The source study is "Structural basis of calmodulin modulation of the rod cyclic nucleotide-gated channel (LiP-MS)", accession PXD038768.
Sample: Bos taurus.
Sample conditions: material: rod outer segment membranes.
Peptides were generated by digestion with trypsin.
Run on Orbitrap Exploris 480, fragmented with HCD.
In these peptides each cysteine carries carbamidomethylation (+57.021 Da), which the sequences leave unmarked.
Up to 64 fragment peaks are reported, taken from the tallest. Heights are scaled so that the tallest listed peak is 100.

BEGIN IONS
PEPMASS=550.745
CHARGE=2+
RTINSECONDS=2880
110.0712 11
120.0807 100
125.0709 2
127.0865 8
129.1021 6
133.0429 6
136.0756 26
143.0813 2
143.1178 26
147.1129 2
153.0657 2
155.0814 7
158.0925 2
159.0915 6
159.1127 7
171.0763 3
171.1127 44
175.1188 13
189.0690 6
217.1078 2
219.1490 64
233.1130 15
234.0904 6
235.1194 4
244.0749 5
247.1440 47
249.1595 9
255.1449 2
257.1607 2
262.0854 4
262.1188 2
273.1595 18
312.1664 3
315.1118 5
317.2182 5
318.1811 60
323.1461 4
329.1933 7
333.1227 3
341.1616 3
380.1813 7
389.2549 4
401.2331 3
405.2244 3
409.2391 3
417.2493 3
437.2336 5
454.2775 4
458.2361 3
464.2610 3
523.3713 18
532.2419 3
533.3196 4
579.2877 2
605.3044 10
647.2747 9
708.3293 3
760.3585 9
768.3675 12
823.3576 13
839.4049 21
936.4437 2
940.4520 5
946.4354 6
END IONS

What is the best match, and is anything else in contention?
CTAYFEGPR [secure, 99%]

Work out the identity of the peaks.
{"175.1188": "y1", "329.1933": "y3", "458.2361": "y4", "605.3044": "y5", "768.3675": "y6", "839.4049": "y7", "940.4520": "y8", "262.0854": "b2", "333.1227": "b3", "158.0925": "y1-NH3", "255.1449": "y2-NH3", "312.1664": "y3-NH3", "244.0749": "b2-H2O", "315.1118": "b3-H2O", "133.0429": "a1", "234.0904": "a2", "120.0807": "imm(F)", "136.0756": "imm(Y)"}

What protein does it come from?
Prolow-density lipoprotein receptor-related protein 1 (LRP1, E1BGJ0), residues 4332 to 4340.